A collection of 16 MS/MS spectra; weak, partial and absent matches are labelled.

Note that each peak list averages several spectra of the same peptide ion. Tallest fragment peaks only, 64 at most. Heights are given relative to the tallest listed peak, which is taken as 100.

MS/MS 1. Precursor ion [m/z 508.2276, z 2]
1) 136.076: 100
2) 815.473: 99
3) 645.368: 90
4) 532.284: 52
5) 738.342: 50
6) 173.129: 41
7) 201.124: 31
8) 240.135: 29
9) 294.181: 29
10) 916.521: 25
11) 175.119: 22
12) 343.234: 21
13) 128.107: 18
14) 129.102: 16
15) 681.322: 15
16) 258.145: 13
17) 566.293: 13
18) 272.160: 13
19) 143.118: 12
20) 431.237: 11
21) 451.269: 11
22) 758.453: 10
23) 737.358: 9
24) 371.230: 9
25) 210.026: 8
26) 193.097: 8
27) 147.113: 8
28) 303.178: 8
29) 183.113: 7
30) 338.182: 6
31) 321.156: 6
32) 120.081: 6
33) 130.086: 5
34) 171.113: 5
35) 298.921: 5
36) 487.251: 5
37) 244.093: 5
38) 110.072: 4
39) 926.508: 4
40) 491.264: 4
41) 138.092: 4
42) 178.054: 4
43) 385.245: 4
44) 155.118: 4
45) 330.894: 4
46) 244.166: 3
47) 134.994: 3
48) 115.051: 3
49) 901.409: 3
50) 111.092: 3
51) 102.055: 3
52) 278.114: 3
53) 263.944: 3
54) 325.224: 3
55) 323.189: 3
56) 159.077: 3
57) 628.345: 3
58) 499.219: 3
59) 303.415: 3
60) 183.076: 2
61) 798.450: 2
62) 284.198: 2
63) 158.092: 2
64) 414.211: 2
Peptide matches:
- GGYGN(+0.98)DIYR (firm)
Theoretical neutral mass: 1014.4407 Da | Residues the ladder does not order: none
Fragment assignments:
136.08	imm(Y)
738.34	y6
175.12	y1
681.32	y5
566.29	y4
451.27	y3
338.18	y2
321.16	y2-NH3
115.05	b2
901.41	y7
278.11	b3
499.22	precursor-H2O 2+
158.09	y1-NH3

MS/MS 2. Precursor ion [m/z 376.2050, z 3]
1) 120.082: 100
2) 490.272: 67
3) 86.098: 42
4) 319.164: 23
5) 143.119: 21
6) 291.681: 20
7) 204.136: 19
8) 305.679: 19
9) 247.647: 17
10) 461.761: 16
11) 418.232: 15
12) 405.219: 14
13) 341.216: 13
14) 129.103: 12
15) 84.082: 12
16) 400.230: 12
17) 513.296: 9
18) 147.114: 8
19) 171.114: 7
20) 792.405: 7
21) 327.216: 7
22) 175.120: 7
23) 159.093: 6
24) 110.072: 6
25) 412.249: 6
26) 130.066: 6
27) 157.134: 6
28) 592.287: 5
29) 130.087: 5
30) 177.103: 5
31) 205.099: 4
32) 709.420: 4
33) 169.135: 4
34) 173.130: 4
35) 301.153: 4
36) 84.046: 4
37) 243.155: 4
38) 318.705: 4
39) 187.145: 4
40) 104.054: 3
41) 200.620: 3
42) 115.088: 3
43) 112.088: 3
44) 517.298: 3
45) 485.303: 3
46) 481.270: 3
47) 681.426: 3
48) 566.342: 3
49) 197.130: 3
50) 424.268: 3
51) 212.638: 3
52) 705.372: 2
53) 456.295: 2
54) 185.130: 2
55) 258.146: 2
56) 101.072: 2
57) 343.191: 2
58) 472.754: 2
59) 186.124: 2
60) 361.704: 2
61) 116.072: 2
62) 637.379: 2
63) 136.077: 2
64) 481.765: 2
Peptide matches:
- FGLSLDRYR (firm)
Theoretical neutral mass: 1125.5931 Da | Residues the ladder does not order: L3-S4, L5-D6, R7-Y8
Fragment assignments:
120.08	imm(F)
490.27	y8 2+
86.10	imm(L/I)
143.12	int GL-CO
247.65	y3 2+
461.76	y7 2+
405.22	b4
171.11	int GL
792.41	y6-NH3
175.12	y1
592.29	y4-NH3
177.10	a2
205.10	b2
112.09	imm(R-NH3)
481.27	y8-H2O 2+
705.37	y5-NH3
258.15	int GLS
361.70	y5 2+
136.08	imm(Y)
481.77	y8-NH3 2+

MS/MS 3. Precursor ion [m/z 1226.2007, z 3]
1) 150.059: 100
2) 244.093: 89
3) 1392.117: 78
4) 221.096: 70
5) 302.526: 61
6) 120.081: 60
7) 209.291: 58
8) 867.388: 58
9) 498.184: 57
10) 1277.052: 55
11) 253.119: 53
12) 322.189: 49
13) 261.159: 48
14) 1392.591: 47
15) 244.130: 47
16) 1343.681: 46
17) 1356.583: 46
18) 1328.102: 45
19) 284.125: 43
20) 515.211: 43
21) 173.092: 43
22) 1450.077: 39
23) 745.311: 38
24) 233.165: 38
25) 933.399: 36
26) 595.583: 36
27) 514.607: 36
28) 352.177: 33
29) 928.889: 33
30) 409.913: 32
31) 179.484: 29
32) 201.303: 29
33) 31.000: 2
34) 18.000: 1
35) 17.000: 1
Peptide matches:
- GDVNEETFNEAYMMHTTTSPHYGIVASTETAAAM (tentative)
Fragment assignments:
150.06	y1
221.10	y2
120.08	imm(F)
498.18	b5-NH3
244.13	a3
515.21	b5
745.31	b7
933.40	y10-H2O

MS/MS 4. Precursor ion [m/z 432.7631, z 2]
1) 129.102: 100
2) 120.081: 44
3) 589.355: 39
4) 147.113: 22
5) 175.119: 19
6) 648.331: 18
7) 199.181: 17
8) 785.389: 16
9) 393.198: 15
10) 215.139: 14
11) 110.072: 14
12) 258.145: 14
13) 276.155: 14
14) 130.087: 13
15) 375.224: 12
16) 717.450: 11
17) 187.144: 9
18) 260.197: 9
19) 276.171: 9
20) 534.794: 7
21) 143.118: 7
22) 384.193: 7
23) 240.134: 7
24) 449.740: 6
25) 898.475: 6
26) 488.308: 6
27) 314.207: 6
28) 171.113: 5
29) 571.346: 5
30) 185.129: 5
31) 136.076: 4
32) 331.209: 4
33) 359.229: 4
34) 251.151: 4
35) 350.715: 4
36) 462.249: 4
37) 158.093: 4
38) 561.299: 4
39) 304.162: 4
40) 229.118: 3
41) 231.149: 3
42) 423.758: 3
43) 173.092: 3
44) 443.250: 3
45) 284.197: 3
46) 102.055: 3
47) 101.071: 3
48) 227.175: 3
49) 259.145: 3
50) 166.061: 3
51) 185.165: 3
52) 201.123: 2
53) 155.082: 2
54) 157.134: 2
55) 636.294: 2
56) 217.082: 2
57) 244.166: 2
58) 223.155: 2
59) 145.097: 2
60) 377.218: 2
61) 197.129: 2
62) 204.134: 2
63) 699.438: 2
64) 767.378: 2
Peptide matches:
- FKTLVEK (firm)
Theoretical neutral mass: 863.5117 Da | Residues the ladder does not order: none
Fragment assignments:
129.10	y1-H2O
120.08	imm(F)
147.11	y1
258.15	y2-H2O
276.16	y2
130.09	y1-NH3
375.22	y3
717.45	y6
276.17	b2
488.31	y4
314.21	int TLV
359.23	y6 2+
423.76	precursor-H2O 2+
443.25	int TLVE
102.06	imm(E)
259.15	b2-NH3
377.22	b3
699.44	y6-H2O

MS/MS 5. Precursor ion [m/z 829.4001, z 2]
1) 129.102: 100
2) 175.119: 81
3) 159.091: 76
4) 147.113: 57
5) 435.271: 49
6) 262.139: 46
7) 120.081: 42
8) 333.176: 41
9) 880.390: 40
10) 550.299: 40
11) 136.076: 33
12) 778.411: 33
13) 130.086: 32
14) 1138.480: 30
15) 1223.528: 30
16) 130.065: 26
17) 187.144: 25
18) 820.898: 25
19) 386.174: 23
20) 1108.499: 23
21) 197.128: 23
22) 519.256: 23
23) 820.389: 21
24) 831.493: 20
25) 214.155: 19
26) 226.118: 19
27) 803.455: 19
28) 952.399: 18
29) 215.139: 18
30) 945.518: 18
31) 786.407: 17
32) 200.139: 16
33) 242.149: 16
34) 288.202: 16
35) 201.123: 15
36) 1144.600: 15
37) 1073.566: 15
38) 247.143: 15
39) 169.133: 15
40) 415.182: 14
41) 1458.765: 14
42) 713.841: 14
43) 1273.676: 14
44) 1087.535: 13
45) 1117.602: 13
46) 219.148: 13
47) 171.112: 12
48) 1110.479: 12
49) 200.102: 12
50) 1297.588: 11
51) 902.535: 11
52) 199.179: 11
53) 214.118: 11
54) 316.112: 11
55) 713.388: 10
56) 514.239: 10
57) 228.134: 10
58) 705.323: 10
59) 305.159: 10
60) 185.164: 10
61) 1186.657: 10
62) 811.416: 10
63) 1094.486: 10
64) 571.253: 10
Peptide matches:
- GGRDQGPPDLDDIFR (firm)
Theoretical neutral mass: 1656.7856 Da | Residues the ladder does not order: G1-D4, P7-D9, L10-D11, I13-F14
Fragment assignments:
175.12	y1
435.27	y3
120.08	imm(F)
880.39	b9
550.30	y4
778.41	y6
1223.53	b12
820.90	precursor-NH3 2+
386.17	b4
1108.50	b11
820.39	precursor-H2O 2+
1087.54	y9
514.24	b5
305.16	y2-NH3
571.25	b6

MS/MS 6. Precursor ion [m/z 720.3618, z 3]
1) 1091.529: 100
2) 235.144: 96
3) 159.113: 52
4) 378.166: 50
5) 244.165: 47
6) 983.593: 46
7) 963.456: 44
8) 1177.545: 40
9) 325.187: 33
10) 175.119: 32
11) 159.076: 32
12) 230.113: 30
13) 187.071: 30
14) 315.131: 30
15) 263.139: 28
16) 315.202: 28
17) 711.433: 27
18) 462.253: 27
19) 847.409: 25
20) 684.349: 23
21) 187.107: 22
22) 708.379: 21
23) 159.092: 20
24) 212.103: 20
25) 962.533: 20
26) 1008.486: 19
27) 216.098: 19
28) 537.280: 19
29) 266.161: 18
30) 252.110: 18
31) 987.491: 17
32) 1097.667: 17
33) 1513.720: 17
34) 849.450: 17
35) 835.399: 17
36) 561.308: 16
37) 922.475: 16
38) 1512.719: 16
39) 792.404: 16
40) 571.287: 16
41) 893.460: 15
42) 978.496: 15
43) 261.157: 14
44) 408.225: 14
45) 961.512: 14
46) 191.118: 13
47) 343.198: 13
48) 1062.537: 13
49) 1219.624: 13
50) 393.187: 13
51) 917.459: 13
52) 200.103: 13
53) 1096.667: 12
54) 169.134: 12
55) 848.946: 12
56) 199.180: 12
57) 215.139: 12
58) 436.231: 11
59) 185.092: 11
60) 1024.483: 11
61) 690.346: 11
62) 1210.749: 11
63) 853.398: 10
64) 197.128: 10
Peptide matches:
- GEQFLIN(+0.98)HKPFYFTGFGR (firm)
Theoretical neutral mass: 2158.0636 Da | Residues the ladder does not order: G1-E2, L5-H8, P10-F11, G15-G17
Fragment assignments:
1091.53	y9
175.12	y1
159.08	a2
187.07	b2
315.13	b3
847.41	y7
684.35	y6
537.28	y5
849.45	y14 2+
978.50	y16-NH3 2+
1219.62	y10
436.23	y4

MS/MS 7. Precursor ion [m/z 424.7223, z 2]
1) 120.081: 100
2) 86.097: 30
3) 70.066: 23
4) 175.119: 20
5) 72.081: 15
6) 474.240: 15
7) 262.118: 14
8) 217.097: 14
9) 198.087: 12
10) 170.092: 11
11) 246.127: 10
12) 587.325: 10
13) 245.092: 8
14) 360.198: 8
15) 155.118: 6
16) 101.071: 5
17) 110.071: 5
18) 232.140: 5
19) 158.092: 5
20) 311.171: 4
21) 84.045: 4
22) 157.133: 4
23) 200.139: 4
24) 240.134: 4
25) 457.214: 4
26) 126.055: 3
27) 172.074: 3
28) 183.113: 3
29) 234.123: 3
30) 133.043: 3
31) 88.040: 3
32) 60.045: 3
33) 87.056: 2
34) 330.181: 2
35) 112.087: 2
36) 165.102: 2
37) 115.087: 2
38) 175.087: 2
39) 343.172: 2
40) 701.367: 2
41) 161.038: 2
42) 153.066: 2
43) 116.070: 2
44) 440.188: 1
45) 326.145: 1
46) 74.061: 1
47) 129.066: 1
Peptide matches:
- FNLNQGR (firm)
Theoretical neutral mass: 847.4300 Da | Residues the ladder does not order: none
Fragment assignments:
120.08	imm(F)
86.10	imm(L/I)
175.12	y1
474.24	y4
262.12	b2
587.33	y5
245.09	b2-NH3
360.20	y3
101.07	imm(Q)
232.14	y2
158.09	y1-NH3
84.05	imm(Q-NH3)
457.21	y4-NH3
234.12	a2
87.06	imm(N)
112.09	imm(R-NH3)
343.17	y3-NH3
701.37	y6

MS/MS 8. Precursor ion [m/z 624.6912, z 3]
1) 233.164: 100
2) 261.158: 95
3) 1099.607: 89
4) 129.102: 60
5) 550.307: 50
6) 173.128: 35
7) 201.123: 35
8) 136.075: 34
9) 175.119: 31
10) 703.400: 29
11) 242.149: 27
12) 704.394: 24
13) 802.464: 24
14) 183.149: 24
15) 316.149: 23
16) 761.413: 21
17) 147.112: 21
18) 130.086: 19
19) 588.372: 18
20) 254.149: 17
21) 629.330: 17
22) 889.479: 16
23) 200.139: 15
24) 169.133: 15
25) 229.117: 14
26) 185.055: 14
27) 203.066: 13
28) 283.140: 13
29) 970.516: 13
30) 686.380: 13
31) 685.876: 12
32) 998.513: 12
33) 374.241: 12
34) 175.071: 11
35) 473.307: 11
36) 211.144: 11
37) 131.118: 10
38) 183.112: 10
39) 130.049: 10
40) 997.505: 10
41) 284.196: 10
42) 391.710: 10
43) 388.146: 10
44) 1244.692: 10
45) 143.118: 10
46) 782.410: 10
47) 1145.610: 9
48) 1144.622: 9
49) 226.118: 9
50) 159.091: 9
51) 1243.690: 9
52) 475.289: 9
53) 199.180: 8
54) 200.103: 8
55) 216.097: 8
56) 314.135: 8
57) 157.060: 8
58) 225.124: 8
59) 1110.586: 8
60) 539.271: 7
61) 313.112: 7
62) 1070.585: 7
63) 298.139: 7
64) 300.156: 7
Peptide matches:
- FLLQATVPLQSEELKR (good)
Theoretical neutral mass: 1871.0516 Da | Residues the ladder does not order: F1-L2, A5-V7, P8-L9, S11-K15
Fragment assignments:
233.16	a2
261.16	b2
1099.61	y9
550.31	y9 2+
175.12	y1
761.41	y6
889.48	y7
200.14	y3-NH3 2+
686.38	y12 2+ isotope
685.88	y12 2+
374.24	b3

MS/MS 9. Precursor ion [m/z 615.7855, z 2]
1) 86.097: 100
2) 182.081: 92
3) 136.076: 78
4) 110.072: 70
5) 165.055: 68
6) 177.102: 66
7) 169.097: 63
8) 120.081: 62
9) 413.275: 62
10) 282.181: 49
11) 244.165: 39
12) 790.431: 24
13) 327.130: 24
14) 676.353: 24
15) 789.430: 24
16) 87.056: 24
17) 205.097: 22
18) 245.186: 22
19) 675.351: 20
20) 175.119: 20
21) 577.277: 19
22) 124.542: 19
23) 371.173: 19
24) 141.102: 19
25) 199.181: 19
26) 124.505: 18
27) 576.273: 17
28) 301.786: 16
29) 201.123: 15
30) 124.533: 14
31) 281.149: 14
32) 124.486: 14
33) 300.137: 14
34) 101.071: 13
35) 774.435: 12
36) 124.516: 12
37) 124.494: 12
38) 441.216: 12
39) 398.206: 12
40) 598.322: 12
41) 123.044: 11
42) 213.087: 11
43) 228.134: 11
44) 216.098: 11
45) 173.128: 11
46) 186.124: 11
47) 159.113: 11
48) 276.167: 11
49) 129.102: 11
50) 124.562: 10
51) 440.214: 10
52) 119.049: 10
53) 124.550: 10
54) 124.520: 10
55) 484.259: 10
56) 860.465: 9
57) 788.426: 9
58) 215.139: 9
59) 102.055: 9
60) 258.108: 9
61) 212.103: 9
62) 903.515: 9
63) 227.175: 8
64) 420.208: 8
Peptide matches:
- GFGGDTLNTSVY (good)
Theoretical neutral mass: 1229.5564 Da | Residues the ladder does not order: G1-F2, G3-S10
Fragment assignments:
86.10	imm(L/I)
182.08	y1
136.08	imm(Y)
177.10	a2
120.08	imm(F)
87.06	imm(N)
205.10	b2
281.15	y2

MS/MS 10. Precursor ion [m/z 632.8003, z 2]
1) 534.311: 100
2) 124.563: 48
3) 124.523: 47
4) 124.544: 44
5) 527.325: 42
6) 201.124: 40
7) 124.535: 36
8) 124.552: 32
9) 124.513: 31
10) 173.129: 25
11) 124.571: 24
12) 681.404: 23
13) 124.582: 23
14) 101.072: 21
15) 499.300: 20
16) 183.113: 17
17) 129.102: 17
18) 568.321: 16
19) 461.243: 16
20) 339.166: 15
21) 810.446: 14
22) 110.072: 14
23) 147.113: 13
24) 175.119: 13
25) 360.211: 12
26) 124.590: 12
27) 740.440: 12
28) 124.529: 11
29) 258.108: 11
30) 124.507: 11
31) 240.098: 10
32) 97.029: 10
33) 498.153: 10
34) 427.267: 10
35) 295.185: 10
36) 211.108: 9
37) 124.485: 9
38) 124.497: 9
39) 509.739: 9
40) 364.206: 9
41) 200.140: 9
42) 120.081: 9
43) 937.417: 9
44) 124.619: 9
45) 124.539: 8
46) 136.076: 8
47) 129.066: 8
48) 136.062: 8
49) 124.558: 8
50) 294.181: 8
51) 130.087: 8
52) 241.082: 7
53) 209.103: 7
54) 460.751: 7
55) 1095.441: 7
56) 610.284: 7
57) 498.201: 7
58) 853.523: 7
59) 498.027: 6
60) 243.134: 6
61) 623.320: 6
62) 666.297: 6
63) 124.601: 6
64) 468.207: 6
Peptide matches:
- EVQEIS(+79.97)PNLR (firm)
Theoretical neutral mass: 1263.5860 Da | Residues the ladder does not order: E1-I5, P7-L9
Fragment assignments:
201.12	a2
681.40	y6-H3PO4
101.07	imm(Q)
499.30	y4
568.32	y5-H3PO4
339.17	b3-H2O
810.45	y7-H3PO4
175.12	y1
211.11	b2-H2O
509.74	y8-H2O 2+
666.30	y5
468.21	b4-H2O

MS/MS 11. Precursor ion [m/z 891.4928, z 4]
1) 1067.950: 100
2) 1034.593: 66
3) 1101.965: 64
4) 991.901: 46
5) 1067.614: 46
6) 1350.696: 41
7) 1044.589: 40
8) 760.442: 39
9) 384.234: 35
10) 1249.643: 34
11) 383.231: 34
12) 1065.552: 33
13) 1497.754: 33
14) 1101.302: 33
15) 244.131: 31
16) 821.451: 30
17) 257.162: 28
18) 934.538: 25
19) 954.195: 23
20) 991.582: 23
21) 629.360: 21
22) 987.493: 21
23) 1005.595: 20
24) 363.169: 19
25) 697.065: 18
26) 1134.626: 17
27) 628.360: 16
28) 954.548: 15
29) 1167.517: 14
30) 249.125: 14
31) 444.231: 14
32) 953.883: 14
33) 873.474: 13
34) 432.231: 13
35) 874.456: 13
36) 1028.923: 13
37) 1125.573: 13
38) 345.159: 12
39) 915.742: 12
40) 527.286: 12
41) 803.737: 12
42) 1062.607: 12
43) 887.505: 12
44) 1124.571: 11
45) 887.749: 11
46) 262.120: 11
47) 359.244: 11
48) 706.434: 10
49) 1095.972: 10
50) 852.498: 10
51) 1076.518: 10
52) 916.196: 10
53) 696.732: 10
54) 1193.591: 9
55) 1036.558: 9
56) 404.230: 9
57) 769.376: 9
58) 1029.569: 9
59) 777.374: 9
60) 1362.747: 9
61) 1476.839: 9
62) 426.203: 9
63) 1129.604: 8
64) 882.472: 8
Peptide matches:
- GGFTVELNGIRAFLPGSLVDVRPVRDTLHLEGK (good)
Theoretical neutral mass: 3561.9420 Da | Residues the ladder does not order: G1-F3, N8-F13, P15-D20, V21-K33
Fragment assignments:
1067.95	y29 3+ isotope
1034.59	y28 3+
991.90	y27 3+ isotope
1067.61	y29 3+
1044.59	y19 2+
760.44	y13 2+
1101.30	y30 3+
991.58	y27 3+
363.17	b4
697.07	y19 3+ isotope
444.23	b5-H2O
953.88	y26 3+
345.16	b4-H2O
262.12	b3
696.73	y19 3+
1362.75	b13

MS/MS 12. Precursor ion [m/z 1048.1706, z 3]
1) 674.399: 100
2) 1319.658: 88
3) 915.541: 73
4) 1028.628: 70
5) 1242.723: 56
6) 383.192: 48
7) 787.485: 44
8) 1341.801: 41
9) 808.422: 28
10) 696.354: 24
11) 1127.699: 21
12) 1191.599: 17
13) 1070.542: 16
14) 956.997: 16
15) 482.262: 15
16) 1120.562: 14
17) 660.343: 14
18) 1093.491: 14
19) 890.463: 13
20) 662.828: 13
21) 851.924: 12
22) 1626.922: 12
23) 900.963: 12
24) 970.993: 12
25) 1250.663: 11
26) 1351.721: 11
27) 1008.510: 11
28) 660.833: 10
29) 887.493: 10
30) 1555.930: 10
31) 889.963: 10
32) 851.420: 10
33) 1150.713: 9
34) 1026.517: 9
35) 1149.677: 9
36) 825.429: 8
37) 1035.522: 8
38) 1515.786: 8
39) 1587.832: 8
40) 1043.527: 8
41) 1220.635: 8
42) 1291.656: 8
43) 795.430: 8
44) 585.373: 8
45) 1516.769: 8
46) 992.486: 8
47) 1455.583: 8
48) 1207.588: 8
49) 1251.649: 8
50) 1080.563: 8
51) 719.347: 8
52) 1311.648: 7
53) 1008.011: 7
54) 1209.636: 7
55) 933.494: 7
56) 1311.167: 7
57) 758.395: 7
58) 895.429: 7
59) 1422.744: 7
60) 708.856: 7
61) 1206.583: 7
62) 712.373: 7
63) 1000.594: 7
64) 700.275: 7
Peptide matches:
- GFPSEEEQVAQYQGMLQMFNDKPVTLR (tentative)
- LVSAHSKNLTGFWIM(+15.99)PDTGFSFEDADLQ (speculative)
Fragment assignments, taking the likeliest candidate:
1070.54	y18 2+
970.99	y16 2+
1026.52	y17-NH3 2+
825.43	y14 2+
1220.64	y10
585.37	y5

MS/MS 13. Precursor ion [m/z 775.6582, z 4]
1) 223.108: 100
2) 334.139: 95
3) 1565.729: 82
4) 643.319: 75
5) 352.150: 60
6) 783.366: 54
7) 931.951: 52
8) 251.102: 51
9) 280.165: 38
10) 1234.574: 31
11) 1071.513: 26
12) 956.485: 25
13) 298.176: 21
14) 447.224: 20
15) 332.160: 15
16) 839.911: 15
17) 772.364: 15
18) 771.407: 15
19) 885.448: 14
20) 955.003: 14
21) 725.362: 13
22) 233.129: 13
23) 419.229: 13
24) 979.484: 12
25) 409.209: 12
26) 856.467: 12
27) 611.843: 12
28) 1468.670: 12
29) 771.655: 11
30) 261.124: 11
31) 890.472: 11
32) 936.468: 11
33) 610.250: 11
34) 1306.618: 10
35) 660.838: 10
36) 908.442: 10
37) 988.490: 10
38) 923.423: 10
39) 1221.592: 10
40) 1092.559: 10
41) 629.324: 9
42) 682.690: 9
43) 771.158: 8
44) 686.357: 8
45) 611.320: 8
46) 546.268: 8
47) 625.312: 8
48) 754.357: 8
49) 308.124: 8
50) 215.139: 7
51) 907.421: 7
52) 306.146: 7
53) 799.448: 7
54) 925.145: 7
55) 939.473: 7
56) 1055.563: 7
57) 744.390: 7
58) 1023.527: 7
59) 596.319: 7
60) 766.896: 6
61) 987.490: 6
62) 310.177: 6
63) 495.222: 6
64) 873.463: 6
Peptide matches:
- GERPFVLGPTHEEVITDLIRNELSSYK (good)
Theoretical neutral mass: 3098.6037 Da | Residues the ladder does not order: G1-V6, P9-T10, V14-D17, L18-S25, Y26-K27
Fragment assignments:
771.41	precursor-NH3 4+
955.00	y16 2+
725.36	b13 2+
979.48	y8-NH3
856.47	b8
611.84	y10 2+
771.66	precursor-NH3 4+ isotope
890.47	y15 2+
660.84	b12 2+
1092.56	y9-NH3
682.69	y17 3+
771.16	precursor-H2O 4+
686.36	b6
799.45	b7
939.47	b17 2+
1023.53	y17 2+
596.32	b11 2+
987.49	b18-NH3 2+
310.18	y2

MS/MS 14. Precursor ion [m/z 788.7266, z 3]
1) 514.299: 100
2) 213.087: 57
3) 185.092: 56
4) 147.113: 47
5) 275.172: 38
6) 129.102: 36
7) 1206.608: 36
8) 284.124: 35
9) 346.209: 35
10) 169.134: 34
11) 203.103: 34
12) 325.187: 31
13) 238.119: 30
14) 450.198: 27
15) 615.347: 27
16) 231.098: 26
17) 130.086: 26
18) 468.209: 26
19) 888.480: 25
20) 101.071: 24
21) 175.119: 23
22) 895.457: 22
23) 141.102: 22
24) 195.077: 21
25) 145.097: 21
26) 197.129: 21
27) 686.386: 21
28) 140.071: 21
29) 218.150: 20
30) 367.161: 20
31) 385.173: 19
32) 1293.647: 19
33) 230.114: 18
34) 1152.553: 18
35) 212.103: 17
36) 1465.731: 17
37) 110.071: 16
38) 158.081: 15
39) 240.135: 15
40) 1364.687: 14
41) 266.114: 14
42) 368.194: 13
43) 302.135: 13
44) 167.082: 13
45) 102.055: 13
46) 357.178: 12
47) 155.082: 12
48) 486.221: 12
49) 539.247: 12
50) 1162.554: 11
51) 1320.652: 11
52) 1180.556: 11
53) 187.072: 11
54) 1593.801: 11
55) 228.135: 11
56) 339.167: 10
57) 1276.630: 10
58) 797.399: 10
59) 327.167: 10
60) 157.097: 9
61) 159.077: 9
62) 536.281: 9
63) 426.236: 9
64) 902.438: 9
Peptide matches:
- ETATTAPVQTASPAQTTATPAAGAK with a sodium ion in place of a proton (+21.982 Da) (unlocalised) (good)
Fragment assignments:
514.30	y6
147.11	y1
275.17	y3
129.10	y1-H2O
346.21	y4
325.19	int PVQ
615.35	y7
130.09	y1-NH3
888.48	y10
101.07	imm(Q)
686.39	y8
218.15	y2
1152.55	a12
240.14	int PAA
368.19	int PAAGA
357.18	int TASP
1180.56	b12
327.17	int ASPA
426.24	int PVQT

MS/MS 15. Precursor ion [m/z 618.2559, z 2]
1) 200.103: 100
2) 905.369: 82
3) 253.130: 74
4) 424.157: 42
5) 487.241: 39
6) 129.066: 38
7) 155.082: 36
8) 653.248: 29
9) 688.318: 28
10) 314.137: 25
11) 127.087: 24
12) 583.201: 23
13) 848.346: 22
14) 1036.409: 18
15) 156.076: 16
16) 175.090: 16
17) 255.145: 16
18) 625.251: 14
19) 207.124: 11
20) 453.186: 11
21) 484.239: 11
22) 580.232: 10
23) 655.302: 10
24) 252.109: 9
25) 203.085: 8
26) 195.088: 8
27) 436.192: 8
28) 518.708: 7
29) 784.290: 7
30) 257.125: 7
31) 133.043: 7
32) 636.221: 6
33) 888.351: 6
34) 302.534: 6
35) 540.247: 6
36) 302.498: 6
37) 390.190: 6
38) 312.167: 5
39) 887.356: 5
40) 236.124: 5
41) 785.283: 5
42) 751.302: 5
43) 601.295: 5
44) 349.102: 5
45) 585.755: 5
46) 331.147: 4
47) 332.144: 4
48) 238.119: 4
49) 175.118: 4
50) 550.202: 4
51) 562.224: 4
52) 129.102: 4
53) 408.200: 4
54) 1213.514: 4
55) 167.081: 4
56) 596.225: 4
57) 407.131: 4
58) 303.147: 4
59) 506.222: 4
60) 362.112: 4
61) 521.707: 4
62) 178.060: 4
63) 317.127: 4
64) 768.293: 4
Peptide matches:
- GAAMGC(+57.02)SNPHPH (firm)
Theoretical neutral mass: 1234.4972 Da | Residues the ladder does not order: G1-A2, S7-N8
Fragment assignments:
200.10	b3
905.37	y8
253.13	y2
487.24	y4
129.07	b2
688.32	y6
848.35	y7
1036.41	y9
156.08	y1
175.09	int AM-CO
453.19	y8 2+
203.09	int AM
436.19	int SNPH
518.71	y9 2+
133.04	imm(C(cam))
390.19	y3
887.36	y8-H2O
349.10	int MGC(+57.02)
331.15	b4
303.15	a4
362.11	int C(+57.02)SN

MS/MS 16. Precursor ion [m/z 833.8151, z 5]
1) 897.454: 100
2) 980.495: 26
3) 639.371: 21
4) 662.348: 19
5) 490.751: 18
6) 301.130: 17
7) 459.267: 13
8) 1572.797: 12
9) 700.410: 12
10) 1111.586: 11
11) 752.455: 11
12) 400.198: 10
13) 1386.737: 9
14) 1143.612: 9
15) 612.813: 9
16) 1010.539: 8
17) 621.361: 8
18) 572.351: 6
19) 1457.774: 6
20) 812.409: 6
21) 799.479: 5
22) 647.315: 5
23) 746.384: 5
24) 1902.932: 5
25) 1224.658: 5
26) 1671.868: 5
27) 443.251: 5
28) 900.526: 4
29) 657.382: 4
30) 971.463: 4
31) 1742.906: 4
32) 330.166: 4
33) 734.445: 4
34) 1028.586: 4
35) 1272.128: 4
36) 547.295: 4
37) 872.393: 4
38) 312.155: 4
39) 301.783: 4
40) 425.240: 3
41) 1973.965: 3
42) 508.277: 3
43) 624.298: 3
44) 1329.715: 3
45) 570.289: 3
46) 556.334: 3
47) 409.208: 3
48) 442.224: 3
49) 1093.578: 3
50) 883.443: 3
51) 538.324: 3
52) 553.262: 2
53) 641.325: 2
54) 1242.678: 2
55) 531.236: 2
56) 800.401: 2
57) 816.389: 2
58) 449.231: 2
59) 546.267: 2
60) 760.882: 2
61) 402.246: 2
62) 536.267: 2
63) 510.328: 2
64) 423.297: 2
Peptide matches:
- GEVVNAAC(+57.02)AVDAGSVDQTVQLGQVRTASLKQTGATSSAVGFN(+0.98) (tentative)
Fragment assignments:
812.41	y17-NH3 2+
971.46	b10
872.39	b9
624.30	b7-NH3
570.29	b6
553.26	b6-NH3
641.33	b7

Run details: Sample organism: Escherichia coli. Peptide fragmentation: HCD.